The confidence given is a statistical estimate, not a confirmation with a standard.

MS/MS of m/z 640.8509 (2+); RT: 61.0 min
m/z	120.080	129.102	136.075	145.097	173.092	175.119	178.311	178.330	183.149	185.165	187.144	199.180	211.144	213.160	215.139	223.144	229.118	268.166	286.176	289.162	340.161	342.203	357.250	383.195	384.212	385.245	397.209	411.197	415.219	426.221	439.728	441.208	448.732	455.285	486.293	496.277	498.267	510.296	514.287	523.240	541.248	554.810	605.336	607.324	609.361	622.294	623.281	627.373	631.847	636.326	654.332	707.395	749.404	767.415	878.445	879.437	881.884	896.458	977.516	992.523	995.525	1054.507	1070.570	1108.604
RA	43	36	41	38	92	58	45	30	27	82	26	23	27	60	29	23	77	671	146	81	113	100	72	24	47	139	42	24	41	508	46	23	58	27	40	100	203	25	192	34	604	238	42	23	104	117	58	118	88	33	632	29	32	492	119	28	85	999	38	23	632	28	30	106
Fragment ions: y1 +R = 175.119, y2 +N = 289.162, y3 +H = 426.221, y4 +D = 541.248, y5 +I = 654.332, y6 +I = 767.415, y6++ = 384.212, y7 +E = 896.458, y7++ = 448.732, y8 +V = 995.525, y8++ = 498.267, y9 +I = 1108.604, y9++ = 554.810, y10++ +T = 605.336, b2 +AT = 173.092, b3 +I = 286.176, b4 +V = 385.245, b5 +E = 514.287, b6 +I = 627.373, y4-H2O = 523.240, y5-H2O = 636.326, y6-H2O = 749.404, y7-H2O = 878.445, y7-NH3 = 879.437, y7-H2O++ = 439.728, y8-H2O = 977.516, b3-H2O = 268.166, b5-H2O = 496.277, b6-H2O = 609.361, a2 = 145.097, a4 = 357.250, a5 = 486.293, precursor-H2O++ = 631.847, int IV-CO = 185.165, int TI-CO = 187.144, int IV = 213.160, int TI = 215.139, int VE = 229.118, int IVE = 342.203, int IVEI = 455.285
Rank 1: ATIVEIIDHNR (confident, 99%)
Formula: C55H93N17O18 | Intensity explained: 88% | Bond coverage: 10 of 10 | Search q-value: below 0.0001 | Observed mass: 1279.687 Da | Residues the ladder does not order: none

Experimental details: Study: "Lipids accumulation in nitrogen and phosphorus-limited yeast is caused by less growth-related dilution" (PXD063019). Organisms in this study: Yarrowia lipolytica and Rhodotorula toruloides. The sample: strain: IFO0880; material: cells; method: label-free data-dependent acquisition, Orbitrap Fusion Lumos. Enzymatic digestion was performed using trypsin. Fragmentation by HCD.